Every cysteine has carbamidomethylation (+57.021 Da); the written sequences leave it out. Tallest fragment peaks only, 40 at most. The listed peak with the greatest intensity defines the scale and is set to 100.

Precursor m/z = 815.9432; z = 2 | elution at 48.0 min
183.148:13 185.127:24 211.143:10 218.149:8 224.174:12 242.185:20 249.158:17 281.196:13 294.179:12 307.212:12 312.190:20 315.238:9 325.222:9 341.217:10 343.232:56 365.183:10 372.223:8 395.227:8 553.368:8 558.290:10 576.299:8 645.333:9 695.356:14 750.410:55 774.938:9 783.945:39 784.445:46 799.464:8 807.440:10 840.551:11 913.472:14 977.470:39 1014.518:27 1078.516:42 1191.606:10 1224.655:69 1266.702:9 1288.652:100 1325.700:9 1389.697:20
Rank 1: KLTPITYPQ(-17.03)GLAM(+15.99)AK
Reliability: 70%
Other possibilities: something else (confidence 30%)
Annotated peaks: [(183.148, "int(PI-CO)"), (185.127, "int(LA)"), (211.143, "int(PI)"), (218.149, "y2"), (224.174, "b2-H2O"), (242.185, "b2"), (294.179, "int(LTP-H2O)"), (312.190, "int(LTP)"), (315.238, "a3"), (325.222, "b3-H2O"), (343.232, "b3"), (365.183, "y3"), (372.223, "y4-CH4SO"), (553.368, "b5"), (695.356, "y13²⁺"), (750.410, "y8-CH4SO"), (783.945, "p-CH4SO²⁺"), (784.445, "p-CH4SO²⁺ 13C"), (799.464, "b7-H2O"), (913.472, "y9-CH4SO"), (977.470, "y9"), (1014.518, "y10-CH4SO"), (1078.516, "y10"), (1191.606, "y11"), (1224.655, "y12-CH4SO"), (1266.702, "b12"), (1288.652, "y12"), (1325.700, "y13-CH4SO"), (1389.697, "y13")]

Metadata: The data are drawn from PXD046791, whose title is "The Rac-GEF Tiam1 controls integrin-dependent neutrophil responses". The analysed material came from Mus musculus. Experimental condition: material: neutrophils; treatment: fMLP; bait GST-Rac1-G15A; extract: GST-Rac1-G15A pull-down, high-pH reversed-phase fractions. Enzyme used for proteolysis: trypsin. The peptide ions were fragmented by HCD; the mass spectrometer was Orbitrap Fusion Lumos.